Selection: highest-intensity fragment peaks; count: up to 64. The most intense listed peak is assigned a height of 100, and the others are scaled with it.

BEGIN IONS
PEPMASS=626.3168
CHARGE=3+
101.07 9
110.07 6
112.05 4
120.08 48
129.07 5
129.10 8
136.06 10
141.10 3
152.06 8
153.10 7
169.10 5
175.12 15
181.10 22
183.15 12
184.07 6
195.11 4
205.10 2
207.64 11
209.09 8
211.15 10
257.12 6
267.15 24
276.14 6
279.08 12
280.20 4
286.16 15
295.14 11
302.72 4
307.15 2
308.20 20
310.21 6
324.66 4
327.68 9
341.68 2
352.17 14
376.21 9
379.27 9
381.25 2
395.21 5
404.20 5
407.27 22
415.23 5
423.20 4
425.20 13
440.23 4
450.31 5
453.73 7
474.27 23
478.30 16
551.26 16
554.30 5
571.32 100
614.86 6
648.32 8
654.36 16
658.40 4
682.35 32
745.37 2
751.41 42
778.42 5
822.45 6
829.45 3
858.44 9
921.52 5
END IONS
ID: FFGAQPPLVAPT[+79.9663]PPTTR
Probability: 99%
PTMs: phosphorylation on T12; Molecular formula: C85H130N21O25P; Monoisotopic mass: 1875.9284 Da; Precursor mass error: +0.1 ppm; Explained intensity: 75%; Backbone bonds with an ion: 11 of 16; Protein: HTH APSES-type domain-containing protein (NCU06560, Q7S9H5); Precursor neutral mass: 1875.929 Da
Peak identities: 175.12 y1 +R, 474.27 y4 +PTT, 571.32 y5 +P, 286.16 y5 2+, 425.20 y7 2+ +PT[+79.9663], 295.14 b2 +FF, 352.17 b3 +G, 423.20 b4 +A, 551.26 b5 +Q, 648.32 b6 +P, 745.37 b7 +P, 858.44 b8 +L, 654.36 y6-H3PO4, 327.68 y6-H3PO4 2+, 751.41 y7-H3PO4, 376.21 y7-H3PO4 2+, 822.45 y8-H3PO4, 921.52 y9-H3PO4, 614.86 y12-H3PO4 2+, 267.15 a2, 395.21 a4, 129.07 int(GA), 141.10 int(AP-CO), 169.10 int(AP), 183.15 int(PL-CO), 195.11 int(PP), 205.10 int(FG), 211.15 int(PL), 257.12 int(GAQ), 276.14 int(FGA), 279.08 int(PT[+79.9663]), 308.20 int(PPL), 310.21 int(PLV), 381.25 int(PLVA), 404.20 int(FGAQ), 407.27 int(PPLV), 478.30 int(PPLVA), 101.07 imm Q, 120.08 imm F

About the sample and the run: Species of origin: Neurospora crassa. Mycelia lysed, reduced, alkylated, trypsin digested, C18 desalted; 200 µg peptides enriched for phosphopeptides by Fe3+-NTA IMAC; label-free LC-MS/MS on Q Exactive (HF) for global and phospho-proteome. The sample: strain: FGSC 2489; genotype: wild type; medium: Vogel's salts, pre-grown on 2% sucrose; treatment: D-xylose; dose: 2 mM; time: 2 minute; extract: IMAC phosphopeptide enrichment. For digestion, trypsin was used.